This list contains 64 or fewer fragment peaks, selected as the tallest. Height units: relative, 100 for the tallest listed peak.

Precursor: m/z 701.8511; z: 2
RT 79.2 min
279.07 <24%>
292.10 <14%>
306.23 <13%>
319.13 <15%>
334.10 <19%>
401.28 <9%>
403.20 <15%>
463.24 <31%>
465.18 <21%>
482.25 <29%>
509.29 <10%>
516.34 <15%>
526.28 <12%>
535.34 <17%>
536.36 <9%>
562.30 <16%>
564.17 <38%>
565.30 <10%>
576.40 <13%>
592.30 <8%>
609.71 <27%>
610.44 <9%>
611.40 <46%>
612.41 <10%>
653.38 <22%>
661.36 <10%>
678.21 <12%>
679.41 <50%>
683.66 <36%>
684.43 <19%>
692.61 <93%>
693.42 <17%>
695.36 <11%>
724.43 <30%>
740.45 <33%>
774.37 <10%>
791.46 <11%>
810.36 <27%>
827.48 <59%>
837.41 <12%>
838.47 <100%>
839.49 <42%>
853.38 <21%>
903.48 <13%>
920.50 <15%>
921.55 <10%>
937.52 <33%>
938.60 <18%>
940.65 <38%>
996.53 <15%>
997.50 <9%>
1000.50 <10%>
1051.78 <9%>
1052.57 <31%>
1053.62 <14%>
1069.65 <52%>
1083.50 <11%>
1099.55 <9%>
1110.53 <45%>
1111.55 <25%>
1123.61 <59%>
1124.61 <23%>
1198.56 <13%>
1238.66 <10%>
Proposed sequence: (+57.02)-FEELSSHLVER - low, 55%; FE(+57.02)ELSSHLVER - very low, 15%; anything else - very low, 30%
Same sequence; the site is what is uncertain.
Interpreted peaks (best match): [(306.23, "a(2)"), (334.10, "b(2)"), (403.20, "y(3)"), (463.24, "b(3)"), (516.34, "y(4)"), (535.34, "y(9)²⁺"), (576.40, "b(4)"), (653.38, "y(5)"), (692.61, "prec-H2O²⁺"), (740.45, "y(6)"), (827.48, "y(7)"), (940.65, "y(8)"), (1000.50, "b(8)"), (1052.57, "y(9)-NH3"), (1053.62, "y(9)-NH3+i"), (1069.65, "y(9)"), (1099.55, "b(9)"), (1198.56, "y(10)")]

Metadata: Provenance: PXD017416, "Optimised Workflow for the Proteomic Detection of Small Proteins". Taxonomy: Bacillus subtilis subsp. subtilis str. 168. Cells sonicated; optional small-protein enrichment on 8.5 nm pore styrene-divinylbenzene resin; TCEP/iodoacetamide; digestion with trypsin, Lys-C or Arg-C (RapiGest in main experiment); C18 tips; nanoLC C18 20 cm; top20 CID on Orbitrap Elite or top10 HCD on Q Exactive. The sample: strain: 168 trp+; material: cells; extract: trypsin digest; method: LTQ Orbitrap Elite, CID. Digestion protease: trypsin. The technique used to fragment the peptides was CID. Fragment m/z values are accurate only to about 0.5.